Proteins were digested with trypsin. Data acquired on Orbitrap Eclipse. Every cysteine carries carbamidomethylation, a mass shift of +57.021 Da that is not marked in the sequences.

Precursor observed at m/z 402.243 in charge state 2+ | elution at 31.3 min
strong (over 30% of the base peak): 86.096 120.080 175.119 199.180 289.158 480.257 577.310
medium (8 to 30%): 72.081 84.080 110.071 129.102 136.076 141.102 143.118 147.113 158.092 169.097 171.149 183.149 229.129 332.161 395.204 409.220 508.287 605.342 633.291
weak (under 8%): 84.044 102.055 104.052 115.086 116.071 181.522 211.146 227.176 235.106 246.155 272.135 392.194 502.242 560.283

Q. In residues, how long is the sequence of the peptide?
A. Residue count: 7.

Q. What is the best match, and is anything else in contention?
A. LLPAYAR
Confidence: near certain, 99%
Alternatives: none in contention

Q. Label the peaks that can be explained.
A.
  86.096 imm. L/I
  577.310 y5
  480.257 y4
  175.119 y1
  199.180 a2
  289.158 y5(2+)
  409.220 y3
  141.102 int. PA-CO
  169.097 int. PA
  183.149 int. LP-CO
  136.076 imm. Y
  158.092 y1-NH3
  332.161 int. PAY
  229.129 y2-NH3
  392.194 y3-NH3
  246.155 y2
  235.106 int. AY
  227.176 b2
  560.283 y5-NH3
  211.146 int. LP

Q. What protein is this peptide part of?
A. Phosphofructokinase domain-containing protein (TGME49_281400, S8F3K1), residues 1112 to 1118.

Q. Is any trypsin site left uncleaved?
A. Missed cleavages: none.